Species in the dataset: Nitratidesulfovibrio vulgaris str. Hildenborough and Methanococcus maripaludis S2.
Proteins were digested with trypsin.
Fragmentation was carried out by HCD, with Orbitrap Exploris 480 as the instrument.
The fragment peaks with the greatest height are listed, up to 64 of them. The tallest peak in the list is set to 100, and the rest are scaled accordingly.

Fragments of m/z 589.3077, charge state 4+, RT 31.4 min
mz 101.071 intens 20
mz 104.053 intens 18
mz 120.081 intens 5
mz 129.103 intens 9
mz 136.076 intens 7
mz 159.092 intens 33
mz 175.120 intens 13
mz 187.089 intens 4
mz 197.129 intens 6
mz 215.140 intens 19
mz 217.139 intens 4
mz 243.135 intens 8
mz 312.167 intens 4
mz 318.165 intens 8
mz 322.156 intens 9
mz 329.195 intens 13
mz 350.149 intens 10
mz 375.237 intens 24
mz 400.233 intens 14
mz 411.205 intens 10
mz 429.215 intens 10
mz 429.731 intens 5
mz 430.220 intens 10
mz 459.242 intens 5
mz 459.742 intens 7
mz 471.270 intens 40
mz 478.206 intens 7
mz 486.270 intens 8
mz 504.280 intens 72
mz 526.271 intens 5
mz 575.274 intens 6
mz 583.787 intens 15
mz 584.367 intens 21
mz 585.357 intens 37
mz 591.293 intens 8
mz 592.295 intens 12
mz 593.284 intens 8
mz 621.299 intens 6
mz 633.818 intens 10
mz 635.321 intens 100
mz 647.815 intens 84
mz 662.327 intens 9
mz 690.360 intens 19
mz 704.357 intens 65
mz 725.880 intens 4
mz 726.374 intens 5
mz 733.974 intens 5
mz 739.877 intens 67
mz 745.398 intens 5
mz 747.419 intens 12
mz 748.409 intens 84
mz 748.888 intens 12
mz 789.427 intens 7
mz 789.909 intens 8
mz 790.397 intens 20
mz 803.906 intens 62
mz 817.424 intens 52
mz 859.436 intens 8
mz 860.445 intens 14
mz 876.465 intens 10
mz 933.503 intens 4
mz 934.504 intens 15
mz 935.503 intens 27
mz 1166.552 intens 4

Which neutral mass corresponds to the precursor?
2353.202 Da, which is the difference m/z − 1.00728 multiplied by 4.

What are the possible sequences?
  TFRDTPVPHDQLAQIMETVR, probability 99%

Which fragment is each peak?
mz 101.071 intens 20 Q immonium
mz 104.053 intens 18 M immonium
mz 120.081 intens 5 F immonium
mz 129.103 intens 9 ?
mz 136.076 intens 7 ?
mz 159.092 intens 33 ?
mz 175.120 intens 13 y1
mz 187.089 intens 4 ?
mz 197.129 intens 6 internal PV
mz 215.140 intens 19 ?
mz 217.139 intens 4 ?
mz 243.135 intens 8 ?
mz 312.167 intens 4 ?
mz 318.165 intens 8 y5²⁺
mz 322.156 intens 9 ?
mz 329.195 intens 13 ?
mz 350.149 intens 10 internal PHD
mz 375.237 intens 24 y3
mz 400.233 intens 14 ?
mz 411.205 intens 10 ?
mz 429.215 intens 10 ?
mz 429.731 intens 5 y7-H2O²⁺
mz 430.220 intens 10 y7-NH3²⁺
mz 459.242 intens 5 ?
mz 459.742 intens 7 ?
mz 471.270 intens 40 ?
mz 478.206 intens 7 internal PHDQ
mz 486.270 intens 8 y4-H2O
mz 504.280 intens 72 y4
mz 526.271 intens 5 b9²⁺
mz 575.274 intens 6 b10-NH3²⁺
mz 583.787 intens 15 b10²⁺
mz 584.367 intens 21 ?
mz 585.357 intens 37 ?
mz 591.293 intens 8 internal PHDQL
mz 592.295 intens 12 ?
mz 593.284 intens 8 ?
mz 621.299 intens 6 b5
mz 633.818 intens 10 ?
mz 635.321 intens 100 y5
mz 647.815 intens 84 b11²⁺
mz 662.327 intens 9 internal PHDQLA
mz 690.360 intens 19 ?
mz 704.357 intens 65 b12²⁺
mz 725.880 intens 4 ?
mz 726.374 intens 5 ?
mz 733.974 intens 5 ?
mz 739.877 intens 67 b13²⁺
mz 745.398 intens 5 ?
mz 747.419 intens 12 ?
mz 748.409 intens 84 y6
mz 748.888 intens 12 ?
mz 789.427 intens 7 a7
mz 789.909 intens 8 ?
mz 790.397 intens 20 ?
mz 803.906 intens 62 b14²⁺
mz 817.424 intens 52 b7
mz 859.436 intens 8 y7-NH3
mz 860.445 intens 14 b15²⁺
mz 876.465 intens 10 y7
mz 933.503 intens 4 ?
mz 934.504 intens 15 ?
mz 935.503 intens 27 ?
mz 1166.552 intens 4 ?
Further peaks fit a co-eluting peptide: EIWYIAAPGR (2+, m/z 588.32): 243.135: b2 | 329.195: y3 | 400.233: y4 | 429.215: b3 | 471.270: y5 | 747.419: y7 | 933.503: y8